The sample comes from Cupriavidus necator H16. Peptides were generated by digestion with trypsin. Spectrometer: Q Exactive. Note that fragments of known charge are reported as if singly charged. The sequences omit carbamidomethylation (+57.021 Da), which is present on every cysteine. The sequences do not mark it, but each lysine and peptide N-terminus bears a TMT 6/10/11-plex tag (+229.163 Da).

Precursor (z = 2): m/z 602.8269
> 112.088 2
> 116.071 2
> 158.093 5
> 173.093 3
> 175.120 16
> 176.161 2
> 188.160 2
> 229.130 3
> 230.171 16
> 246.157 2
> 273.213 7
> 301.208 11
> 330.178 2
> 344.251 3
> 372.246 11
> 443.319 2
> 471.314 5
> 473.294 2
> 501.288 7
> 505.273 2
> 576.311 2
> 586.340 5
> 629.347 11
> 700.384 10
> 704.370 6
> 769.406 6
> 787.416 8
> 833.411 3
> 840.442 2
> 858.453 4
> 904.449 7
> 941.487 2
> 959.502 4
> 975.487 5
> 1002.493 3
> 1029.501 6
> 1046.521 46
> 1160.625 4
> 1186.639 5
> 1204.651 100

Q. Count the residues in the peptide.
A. 10 residues in total.

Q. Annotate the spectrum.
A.
112.088  imm. R-NH3
158.093  y(1)-NH3
175.120  y(1)
229.130  y(2)-NH3
230.171  intact tag
246.157  y(2)
273.213  a(1)
301.208  b(1)
330.178  y(3)-NH3
344.251  a(2)
372.246  b(2)
473.294  a(3)
501.288  b(3)
505.273  y(5)
576.311  y(6)
629.347  b(4)
700.384  b(5)
704.370  y(7)
769.406  b(6)-H2O
787.416  b(6)
833.411  y(8)
840.442  b(7)-H2O
858.453  b(7)
904.449  y(9)
941.487  b(8)-H2O
959.502  b(8)
1204.651  parent

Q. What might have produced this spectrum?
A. {"AAQ[Deamidated]QASATAR": 0.99}

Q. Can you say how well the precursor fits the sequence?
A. Error in ppm: -1.5 (calculated m/z 602.8278).

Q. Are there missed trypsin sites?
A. The peptide contains none.

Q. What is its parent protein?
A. Phasin (phaP1, Q0KBV4), residues 173 to 182.